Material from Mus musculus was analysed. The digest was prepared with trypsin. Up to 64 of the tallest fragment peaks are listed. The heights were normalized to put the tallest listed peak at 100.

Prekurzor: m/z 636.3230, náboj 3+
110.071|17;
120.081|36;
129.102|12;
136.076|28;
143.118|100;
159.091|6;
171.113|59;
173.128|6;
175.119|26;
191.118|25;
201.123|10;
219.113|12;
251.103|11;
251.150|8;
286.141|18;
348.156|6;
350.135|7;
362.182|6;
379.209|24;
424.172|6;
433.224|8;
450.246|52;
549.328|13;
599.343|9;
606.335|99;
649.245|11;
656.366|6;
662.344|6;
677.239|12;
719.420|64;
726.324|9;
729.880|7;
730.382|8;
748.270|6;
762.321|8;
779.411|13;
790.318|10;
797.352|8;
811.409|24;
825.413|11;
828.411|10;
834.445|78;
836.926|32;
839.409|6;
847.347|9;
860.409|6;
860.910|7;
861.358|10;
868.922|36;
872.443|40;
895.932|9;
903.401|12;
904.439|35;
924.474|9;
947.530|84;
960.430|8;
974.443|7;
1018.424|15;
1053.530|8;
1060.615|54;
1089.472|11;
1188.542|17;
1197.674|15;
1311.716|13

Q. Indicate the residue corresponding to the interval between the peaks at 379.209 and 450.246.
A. Difference 71.037, in line with alanine (A) (residue mass 71.037).

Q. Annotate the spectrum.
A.
175.119  y1 +R
379.209  y3 +GF
450.246  y4 +A
606.335  y6 +GV
719.420  y7 +I
834.445  y8 +D
947.530  y9 +I
1060.615  y10 +L
1197.674  y11 +H
599.343  y11^2+
1311.716  y12 +N
656.366  y12^2+
729.880  y13^2+ +M[Oxidation]
811.409  y14^2+ +Y
868.922  y15^2+ +D
904.439  y16^2+ +A
171.113  b2 +VA
286.141  b3 +D
847.347  b7
424.172  b7^2+
960.430  b8 +L
1188.542  b10 +ID
362.182  y3-17
433.224  y4-17
779.411  y14-64^2+
836.926  y15-64^2+
860.409  y15-17^2+
872.443  y16-64^2+
895.932  y16-17^2+
143.118  a2
251.150  internal HL
350.135  internal ADY
110.071  imm(H)
120.081  imm(F)
136.076  imm(Y)
730.382  y13^2+ isotope
860.910  y15-17^2+ isotope

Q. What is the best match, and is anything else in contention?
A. VADYM[Oxidation]NHLIDIGVAGFR, probability 99%